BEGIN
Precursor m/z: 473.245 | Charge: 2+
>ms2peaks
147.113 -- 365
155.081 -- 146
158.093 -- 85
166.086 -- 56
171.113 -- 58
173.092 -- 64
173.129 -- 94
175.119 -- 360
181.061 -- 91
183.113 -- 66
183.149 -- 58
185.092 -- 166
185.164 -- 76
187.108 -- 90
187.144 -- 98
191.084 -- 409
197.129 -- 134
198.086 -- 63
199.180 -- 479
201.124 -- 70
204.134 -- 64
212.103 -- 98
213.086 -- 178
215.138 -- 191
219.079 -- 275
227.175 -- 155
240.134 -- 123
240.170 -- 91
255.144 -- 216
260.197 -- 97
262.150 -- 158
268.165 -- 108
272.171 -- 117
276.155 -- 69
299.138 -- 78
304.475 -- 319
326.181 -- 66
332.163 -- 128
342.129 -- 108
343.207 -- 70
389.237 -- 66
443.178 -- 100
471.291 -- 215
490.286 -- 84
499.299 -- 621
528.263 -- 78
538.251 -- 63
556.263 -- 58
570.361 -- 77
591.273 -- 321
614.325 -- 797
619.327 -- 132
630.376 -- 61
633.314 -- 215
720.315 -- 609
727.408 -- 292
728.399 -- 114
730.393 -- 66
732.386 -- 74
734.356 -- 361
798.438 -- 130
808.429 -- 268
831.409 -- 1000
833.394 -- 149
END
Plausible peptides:
#1 M[Oxidation]AIDGVAPR, probability 0.99
PTMs: oxidation on M1
Chemical formula: C39H68N12O13S
Monoisotopic mass: 944.4750 Da
Taxon: Homo sapiens
Residues the ladder does not order: G5-V6
Peak annotations: 155.081 -> b2-CH4SO+; 158.093 -> y1-NH3+; 175.119 -> y1+; 191.084 -> a2+; 219.079 -> b2+; 255.144 -> y2-NH3+; 268.165 -> b3-CH4SO+; 272.171 -> y2+; 326.181 -> y3-NH3+; 332.163 -> b3+; 343.207 -> y3+; 499.299 -> y5+; 614.325 -> y6+; 727.408 -> y7+; 798.438 -> y8+

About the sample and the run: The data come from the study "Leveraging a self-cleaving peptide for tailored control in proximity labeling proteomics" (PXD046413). The sample under study is from Homo sapiens. Conditions of this sample: material: cells; extract: streptavidin pull-down of biotinylated proteins. The enzyme used for digestion was trypsin. MS used: Q Exactive HF. Charge deconvolution was applied to those fragments whose charge was readable.